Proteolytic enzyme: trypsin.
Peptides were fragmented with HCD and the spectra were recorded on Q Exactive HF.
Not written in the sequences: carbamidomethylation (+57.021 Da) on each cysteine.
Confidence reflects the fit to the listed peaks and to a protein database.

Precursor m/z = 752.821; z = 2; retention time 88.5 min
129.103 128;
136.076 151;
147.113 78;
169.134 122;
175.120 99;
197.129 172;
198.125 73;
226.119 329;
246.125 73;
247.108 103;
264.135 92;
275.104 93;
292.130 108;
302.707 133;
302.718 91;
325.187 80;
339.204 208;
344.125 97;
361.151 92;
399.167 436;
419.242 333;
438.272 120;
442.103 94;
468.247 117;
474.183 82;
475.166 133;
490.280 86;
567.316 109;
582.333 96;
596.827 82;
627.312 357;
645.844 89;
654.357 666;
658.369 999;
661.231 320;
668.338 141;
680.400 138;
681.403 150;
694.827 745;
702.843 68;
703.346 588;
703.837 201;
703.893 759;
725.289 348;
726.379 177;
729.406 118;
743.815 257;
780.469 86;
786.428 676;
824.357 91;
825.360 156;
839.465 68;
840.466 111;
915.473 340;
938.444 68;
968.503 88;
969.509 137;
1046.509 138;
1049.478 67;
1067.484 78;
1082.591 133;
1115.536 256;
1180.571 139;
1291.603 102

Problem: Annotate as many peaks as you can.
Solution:
ion	m/z
y1	175.12
y3	419.24
y4	490.28
y6	658.37
y7	729.41
y8	786.43
y9	915.47
y10	1046.51
b2	292.13
y11-H3PO4	1115.54
b2-NH3	275.10
b3-H3PO4	361.15
b3-NH3	442.10
a2	264.14
p-H3PO4 2+	703.84
p-H2O 2+	743.82
int GAP	226.12
imm Y	136.08

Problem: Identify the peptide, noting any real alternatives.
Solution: QYS[Phospho]MEGAPAAPFR
Est. probability: 99%

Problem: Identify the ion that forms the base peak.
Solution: The peak at m/z 658.369 is the ion y6, which here means the last 6 residues (PAAPFR), charge 1+.

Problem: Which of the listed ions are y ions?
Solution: y1, y3, y4, y6, y7, y8, y9 and y10.

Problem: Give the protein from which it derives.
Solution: Ras/Rap GTPase-activating protein SynGAP (SYNGAP1, Q96PV0), residues 115 to 127.

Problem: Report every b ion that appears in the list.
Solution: b2.